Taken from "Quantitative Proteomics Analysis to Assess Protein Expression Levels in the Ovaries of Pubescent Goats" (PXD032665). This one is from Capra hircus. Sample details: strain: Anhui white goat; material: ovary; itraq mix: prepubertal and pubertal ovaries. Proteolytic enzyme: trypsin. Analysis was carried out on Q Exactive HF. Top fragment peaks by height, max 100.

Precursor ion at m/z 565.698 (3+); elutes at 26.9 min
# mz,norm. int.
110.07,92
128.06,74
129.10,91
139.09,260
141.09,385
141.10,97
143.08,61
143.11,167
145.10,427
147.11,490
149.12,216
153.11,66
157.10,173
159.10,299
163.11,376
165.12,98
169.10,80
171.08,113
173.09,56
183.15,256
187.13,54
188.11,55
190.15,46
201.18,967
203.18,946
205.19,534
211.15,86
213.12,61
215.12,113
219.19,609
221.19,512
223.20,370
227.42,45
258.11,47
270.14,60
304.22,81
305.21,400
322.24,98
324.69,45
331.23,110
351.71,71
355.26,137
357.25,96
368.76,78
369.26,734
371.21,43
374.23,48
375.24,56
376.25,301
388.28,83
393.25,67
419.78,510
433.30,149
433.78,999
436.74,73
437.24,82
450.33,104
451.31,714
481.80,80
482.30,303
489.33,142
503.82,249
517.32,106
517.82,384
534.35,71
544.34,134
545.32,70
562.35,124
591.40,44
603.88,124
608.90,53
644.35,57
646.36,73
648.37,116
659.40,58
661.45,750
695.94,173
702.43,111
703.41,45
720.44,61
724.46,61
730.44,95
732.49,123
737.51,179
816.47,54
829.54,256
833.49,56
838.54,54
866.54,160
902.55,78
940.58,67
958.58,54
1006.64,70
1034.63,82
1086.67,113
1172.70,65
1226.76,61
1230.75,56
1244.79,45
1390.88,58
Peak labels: b2(2+) 433.78, y3 661.45, b1(2+) 369.26, y1 451.31, tag ion 305.21, b4(2+) 517.82, b3(2+) 482.30, y5 829.54, b1 737.51, b2 866.54, y4 732.49, y3(2+) 331.23, b4 1034.63, a4 1006.64, y6-H2O 940.58, b6-H2O 1226.76, y6 958.58, a2 838.54, b6 1244.79
Proposed peptide: (itraq8)-K(itraq8)EPAPLK(itraq8) (0.95)
PTMs: an iTRAQ 8-plex tag on the N-terminus, an iTRAQ 8-plex tag on K1 and an iTRAQ 8-plex tag on K7
Formula: C57[13C]21H135N18[15N]3O19